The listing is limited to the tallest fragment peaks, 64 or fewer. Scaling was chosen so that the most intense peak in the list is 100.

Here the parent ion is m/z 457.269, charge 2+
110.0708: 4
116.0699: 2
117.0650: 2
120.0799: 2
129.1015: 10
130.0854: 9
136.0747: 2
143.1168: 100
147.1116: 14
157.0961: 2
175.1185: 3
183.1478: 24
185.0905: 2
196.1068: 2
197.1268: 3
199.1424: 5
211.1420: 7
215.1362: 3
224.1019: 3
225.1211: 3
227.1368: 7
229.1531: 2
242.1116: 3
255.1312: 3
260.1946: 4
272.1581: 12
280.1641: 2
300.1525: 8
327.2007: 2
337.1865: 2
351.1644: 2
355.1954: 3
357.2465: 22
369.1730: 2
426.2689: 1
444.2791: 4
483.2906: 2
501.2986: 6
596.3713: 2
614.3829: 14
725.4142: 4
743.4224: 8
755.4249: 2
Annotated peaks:
y1 +K 147.1116
y2 +I 260.1946
y3 +P 357.2465
y4 +S 444.2791
y5 +G 501.2986
y6 +L 614.3829
y7 +E 743.4224
b2 +(cam)-IE 300.1525
y1-H2O 129.1015
y1-NH3 130.0854
y4-H2O 426.2689
y5-H2O 483.2906
y6-H2O 596.3713
y7-H2O 725.4142
a1 143.1168
a2 272.1581
internal SP-CO 157.0961
internal PI-CO 183.1478
internal SP 185.0905
internal PI 211.1420
internal GSP-H2O 224.1019
internal GSP 242.1116
internal LGSP 355.1954
First choice: (cam)-IELGSPIK (85%)
Modifications: carbamidomethylation on the N-terminus
Elemental formula: C41H72N10O13
Theoretical neutral mass: 912.5280 Da
Share of listed intensity explained: 83%
Protein match: Large ribosomal subunit protein bL9 (rplI, Q9X8U5)
Neutral mass: 912.523 Da
Order not fixed by the main ion series: none

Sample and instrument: Biological source: Streptomyces coelicolor A3(2). Conditions of this sample: strain: A3(2); material: 70S ribosome fraction; genotype: wild type; treatment: untreated. The peptides come from proteins digested with trypsin. MS instrument: Q Exactive | fragmentation: HCD.